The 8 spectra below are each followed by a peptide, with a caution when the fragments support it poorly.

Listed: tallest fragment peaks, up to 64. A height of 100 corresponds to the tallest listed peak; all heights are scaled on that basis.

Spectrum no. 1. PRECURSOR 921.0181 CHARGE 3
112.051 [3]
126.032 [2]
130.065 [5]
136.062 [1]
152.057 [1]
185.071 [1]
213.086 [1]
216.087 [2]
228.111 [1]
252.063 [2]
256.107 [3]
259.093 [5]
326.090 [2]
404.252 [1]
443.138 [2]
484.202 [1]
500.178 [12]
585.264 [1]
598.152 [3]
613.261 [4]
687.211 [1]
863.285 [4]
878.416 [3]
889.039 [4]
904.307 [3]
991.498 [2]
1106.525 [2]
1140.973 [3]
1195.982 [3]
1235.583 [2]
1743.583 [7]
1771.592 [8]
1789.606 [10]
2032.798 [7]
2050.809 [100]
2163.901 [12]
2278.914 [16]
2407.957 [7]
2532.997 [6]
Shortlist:
#1 S[Phospho]WEDLPDDDEDEEDLTEEDKEK (good)
Peak labels: 213.09 is int PD; 256.11 is b2-H3PO4; 259.09 is int EE; 326.09 is a2; 404.25 is y3; 500.18 is b4-H3PO4; 598.15 is b4; 613.26 is b5-H3PO4; 687.21 is int PDDDED; 878.42 is y7; 991.50 is y8; 1106.53 is y9; 1195.98 is y20-NH3++; 1235.58 is y10; 2032.80 is y17-H2O; 2050.81 is y17; 2163.90 is y18; 2278.91 is y19; 2407.96 is y20

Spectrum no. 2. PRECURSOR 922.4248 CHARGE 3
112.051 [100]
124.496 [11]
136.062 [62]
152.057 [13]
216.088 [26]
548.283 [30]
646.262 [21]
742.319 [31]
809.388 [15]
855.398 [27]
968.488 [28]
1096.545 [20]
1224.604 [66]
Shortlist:
#1 AAT[Phospho]PPQPEVNENNVQQLIDM[Oxidation]GFTR (good)
Peak labels: 548.28 is b6-H3PO4; 646.26 is b6; 742.32 is y6; 855.40 is y7; 968.49 is y8; 1096.55 is y9; 1224.60 is y10

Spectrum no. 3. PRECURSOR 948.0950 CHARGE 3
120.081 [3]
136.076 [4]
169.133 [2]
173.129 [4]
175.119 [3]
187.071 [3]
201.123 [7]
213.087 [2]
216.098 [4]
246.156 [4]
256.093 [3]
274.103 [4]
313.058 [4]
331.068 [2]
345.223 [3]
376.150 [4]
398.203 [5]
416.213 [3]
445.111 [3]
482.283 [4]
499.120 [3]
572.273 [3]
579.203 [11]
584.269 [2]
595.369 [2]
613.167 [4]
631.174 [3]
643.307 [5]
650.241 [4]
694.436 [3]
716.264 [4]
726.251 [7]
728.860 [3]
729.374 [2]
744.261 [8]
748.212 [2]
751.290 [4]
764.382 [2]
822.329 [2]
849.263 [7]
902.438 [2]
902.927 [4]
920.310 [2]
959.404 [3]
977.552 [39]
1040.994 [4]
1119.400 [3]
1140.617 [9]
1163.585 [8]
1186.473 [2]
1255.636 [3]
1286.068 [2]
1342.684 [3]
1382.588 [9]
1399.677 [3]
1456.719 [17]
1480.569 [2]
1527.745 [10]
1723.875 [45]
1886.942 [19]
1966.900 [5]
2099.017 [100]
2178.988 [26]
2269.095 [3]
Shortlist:
#1 DASY[Phospho]GGLPDYPVAGGSDYPGEVLHVAR (firm)
Peak labels: 136.08 is imm. Y; 175.12 is y1; 187.07 is b2; 213.09 is int PD; 246.16 is y2; 256.09 is b3-H2O; 274.10 is b3; 313.06 is int SY[Phospho]-H2O; 331.07 is int SY[Phospho]; 345.22 is y3; 376.15 is int PDY; 445.11 is int SY[Phospho]GG; 482.28 is y4; 499.12 is b4-H2O; 572.27 is int PDYPV; 595.37 is y5; 613.17 is b6-H2O; 631.17 is b6; 643.31 is int PDYPVA; 694.44 is y6; 716.26 is a7; 726.25 is b7-H2O; 728.86 is y14++; 744.26 is b7; 764.38 is y15++; 977.55 is y9; 1040.99 is y20-H2O++; 1119.40 is b10; 1140.62 is y10; 1163.59 is y23++; 1255.64 is y11; 1342.68 is y12; 1456.72 is y14; 1527.75 is y15; 1723.88 is y17; 1886.94 is y18; 2099.02 is y20

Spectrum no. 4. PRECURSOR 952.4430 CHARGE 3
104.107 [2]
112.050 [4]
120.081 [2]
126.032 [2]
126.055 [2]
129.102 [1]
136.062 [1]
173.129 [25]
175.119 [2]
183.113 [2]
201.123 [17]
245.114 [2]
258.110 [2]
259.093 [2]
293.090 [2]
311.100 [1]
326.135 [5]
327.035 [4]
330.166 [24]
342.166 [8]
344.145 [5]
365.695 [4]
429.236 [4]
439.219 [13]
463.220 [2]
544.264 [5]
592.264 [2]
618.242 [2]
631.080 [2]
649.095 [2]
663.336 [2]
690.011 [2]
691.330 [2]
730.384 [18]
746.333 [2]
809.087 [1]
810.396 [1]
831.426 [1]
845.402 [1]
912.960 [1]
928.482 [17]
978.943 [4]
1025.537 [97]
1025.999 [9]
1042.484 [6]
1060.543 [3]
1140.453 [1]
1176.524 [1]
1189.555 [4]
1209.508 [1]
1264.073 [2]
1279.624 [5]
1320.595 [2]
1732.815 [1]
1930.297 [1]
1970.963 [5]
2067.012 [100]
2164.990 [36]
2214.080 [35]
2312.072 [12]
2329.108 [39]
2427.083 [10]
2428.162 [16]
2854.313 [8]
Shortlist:
#1 SLEVDFPEEFDKVS[Phospho]QPPTPSGSLNR (good)
Peak labels: 120.08 is imm. F; 173.13 is a2; 175.12 is y1; 183.11 is b2-H2O; 201.12 is b2; 259.09 is int EE; 326.14 is int EVD-H2O; 330.17 is b3; 344.15 is int EVD; 365.70 is y7++; 429.24 is b4; 544.26 is b5; 618.24 is int PEEFD; 663.34 is a6; 691.33 is b6; 730.38 is y7; 746.33 is int PEEFDK; 831.43 is y8; 928.48 is y9; 1025.54 is y10; 1320.60 is y12; 1732.82 is b15-H3PO4; 2067.01 is y19-H3PO4; 2164.99 is y19; 2214.08 is y20-H3PO4; 2312.07 is y20; 2329.11 is y21-H3PO4; 2427.08 is y21; 2428.16 is y22-H3PO4

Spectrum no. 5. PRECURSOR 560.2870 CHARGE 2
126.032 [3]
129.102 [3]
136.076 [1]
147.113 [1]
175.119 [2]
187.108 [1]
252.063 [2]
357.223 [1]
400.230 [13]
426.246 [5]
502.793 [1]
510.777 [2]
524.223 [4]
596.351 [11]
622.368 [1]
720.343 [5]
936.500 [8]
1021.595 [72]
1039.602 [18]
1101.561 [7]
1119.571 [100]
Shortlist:
#1 LSRS[Phospho]PVPQR (good)
Peak labels: 175.12 is y1; 357.22 is b3; 400.23 is y3; 426.25 is b4-H3PO4; 524.22 is b4; 596.35 is y5; 622.37 is b6-H3PO4; 720.34 is b6; 1119.57 is p

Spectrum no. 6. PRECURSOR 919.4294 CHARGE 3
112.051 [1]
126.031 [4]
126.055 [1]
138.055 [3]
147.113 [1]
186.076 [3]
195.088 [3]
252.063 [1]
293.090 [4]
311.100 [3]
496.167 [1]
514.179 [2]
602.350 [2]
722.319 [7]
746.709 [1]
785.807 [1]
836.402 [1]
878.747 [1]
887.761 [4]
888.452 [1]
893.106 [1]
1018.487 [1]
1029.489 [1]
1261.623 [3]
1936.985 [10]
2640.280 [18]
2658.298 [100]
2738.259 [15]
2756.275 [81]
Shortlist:
#1 HGNQGEVPQS[Phospho]QDVNNNLSRPSSALK (speculative)
#2 HGNQGEVPQSQDVNNNLS[Phospho]RPSSALK (speculative)
The peaks do not settle the modification site.
Peak labels for the leading candidate: 147.11 is y1; 195.09 is b2; 602.35 is y6; 722.32 is b7; 1936.99 is y18-H3PO4; 2756.28 is p

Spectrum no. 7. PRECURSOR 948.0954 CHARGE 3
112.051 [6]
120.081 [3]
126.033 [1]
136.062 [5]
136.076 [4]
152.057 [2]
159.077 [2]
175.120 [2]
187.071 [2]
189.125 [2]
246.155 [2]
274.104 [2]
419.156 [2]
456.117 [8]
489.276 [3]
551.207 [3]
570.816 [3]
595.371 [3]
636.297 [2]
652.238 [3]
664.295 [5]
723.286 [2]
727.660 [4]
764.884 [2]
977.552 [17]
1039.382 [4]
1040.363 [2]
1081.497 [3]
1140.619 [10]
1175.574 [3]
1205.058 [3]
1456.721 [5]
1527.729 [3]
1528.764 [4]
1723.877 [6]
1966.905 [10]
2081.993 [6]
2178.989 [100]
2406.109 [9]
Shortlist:
#1 DASYGGLPDY[Phospho]PVAGGSDYPGEVLHVAR (firm)
Peak labels: 136.08 is imm. Y; 159.08 is a2; 175.12 is y1; 187.07 is b2; 246.16 is y2; 274.10 is b3; 419.16 is b4-H2O; 456.12 is int PDY[Phospho]; 489.28 is y9++; 551.21 is b6; 570.82 is y10++; 595.37 is y5; 636.30 is a7; 652.24 is int PDY[Phospho]PV; 664.30 is b7; 977.55 is y9; 1081.50 is y20-NH3++; 1140.62 is y10; 1456.72 is y14; 1723.88 is y17; 1966.91 is y18; 2178.99 is y20; 2406.11 is y23

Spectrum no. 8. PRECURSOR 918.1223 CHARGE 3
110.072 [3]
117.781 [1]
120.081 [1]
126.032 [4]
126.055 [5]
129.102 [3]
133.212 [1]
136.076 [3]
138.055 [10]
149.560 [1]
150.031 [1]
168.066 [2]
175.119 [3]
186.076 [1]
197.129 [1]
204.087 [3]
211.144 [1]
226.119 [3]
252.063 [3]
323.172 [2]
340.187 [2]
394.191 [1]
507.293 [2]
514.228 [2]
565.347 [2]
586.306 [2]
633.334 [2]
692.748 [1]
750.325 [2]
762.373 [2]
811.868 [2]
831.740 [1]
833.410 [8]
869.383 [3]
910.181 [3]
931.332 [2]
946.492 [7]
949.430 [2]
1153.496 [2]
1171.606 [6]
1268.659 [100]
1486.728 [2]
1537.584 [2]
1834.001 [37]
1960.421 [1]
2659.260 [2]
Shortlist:
#1 LPTS[Phospho]PPPQEGSLSLPPQLAESAVNSR (fair)
#2 LPT[Phospho]SPPPQEGSLSLPPQLAESAVNSR (speculative)
The peaks do not settle the modification site.
Peak labels for the leading candidate: 175.12 is y1; 211.14 is b2; 226.12 is int PQ; 323.17 is int PPQ; 507.29 is int PPQLA; 586.31 is y11++; 633.33 is y6; 762.37 is y7; 833.41 is y8; 946.49 is y9; 1153.50 is b11-H2O; 1171.61 is y11; 1268.66 is y12

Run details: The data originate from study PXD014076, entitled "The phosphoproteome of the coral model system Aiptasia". The sample was prepared from Exaiptasia diaphana. Digestion: trypsin. Charge deconvolution was applied to those fragments whose charge was readable.